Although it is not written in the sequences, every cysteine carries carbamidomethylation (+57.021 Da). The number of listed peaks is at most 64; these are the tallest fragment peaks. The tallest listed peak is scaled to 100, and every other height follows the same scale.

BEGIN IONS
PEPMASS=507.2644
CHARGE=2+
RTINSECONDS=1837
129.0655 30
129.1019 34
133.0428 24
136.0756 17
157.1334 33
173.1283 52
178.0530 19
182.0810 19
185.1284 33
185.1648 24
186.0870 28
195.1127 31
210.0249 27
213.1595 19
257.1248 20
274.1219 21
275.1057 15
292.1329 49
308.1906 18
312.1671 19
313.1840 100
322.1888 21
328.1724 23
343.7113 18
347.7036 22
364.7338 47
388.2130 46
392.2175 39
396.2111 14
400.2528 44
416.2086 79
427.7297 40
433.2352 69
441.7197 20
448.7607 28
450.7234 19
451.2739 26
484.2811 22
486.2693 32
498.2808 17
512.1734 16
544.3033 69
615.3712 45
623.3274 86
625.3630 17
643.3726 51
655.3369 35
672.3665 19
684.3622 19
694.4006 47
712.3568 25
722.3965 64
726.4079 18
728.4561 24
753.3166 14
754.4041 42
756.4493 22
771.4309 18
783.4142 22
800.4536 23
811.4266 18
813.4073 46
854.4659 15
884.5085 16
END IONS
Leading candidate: SLERHVCL
Confidence: 0.99
Formula: C42H72N14O13S
Theoretical neutral mass: 1012.5124 Da
Error: +1.8 ppm
Share of listed intensity explained: 24%
Cleavages seen: 6 of 7
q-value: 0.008
Protein: Pyruvate dehydrogenase phosphatase regulatory subunit, mitochondrial (PDPR, Q8NCN5)
Protein positions: 807-814
Residues the ladder does not order: S1-L2
Fragment annotation: 292.1329 y2, 684.3622 y5, 813.4073 y6, 486.2693 b4, 623.3274 b5, 312.1671 b5++, 722.3965 b6, 441.7197 b7++, 274.1219 y2-H2O, 173.1283 a2, 694.4006 a6, 133.0428 imm C(cam)

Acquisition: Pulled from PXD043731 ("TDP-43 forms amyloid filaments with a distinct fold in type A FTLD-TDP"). The sample analysed here came from Homo sapiens. The protein sample was treated with chymotrypsin for digestion. The instrument was Orbitrap Eclipse, and the fragmentation method was HCD.